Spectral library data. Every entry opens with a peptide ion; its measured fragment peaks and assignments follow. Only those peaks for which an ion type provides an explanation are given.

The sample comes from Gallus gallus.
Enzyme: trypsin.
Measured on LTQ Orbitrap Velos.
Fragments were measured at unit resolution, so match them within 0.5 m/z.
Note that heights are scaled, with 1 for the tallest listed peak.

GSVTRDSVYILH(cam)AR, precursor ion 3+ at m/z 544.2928
- 246.3=0.18 (y2)
- 440.2=1.00 (y3)
- 441.3=0.28 (y3 iso1)
- 508.6=0.28 (y8^2+)
- 553.6=0.89 (y4)
- 666.5=0.53 (y5)
- 667.6=0.18 (y5 iso1)
- 802.7=0.50 (b8)
- 829.7=0.27 (y6)
- 965.8=0.31 (b9)
Confidence: fairly high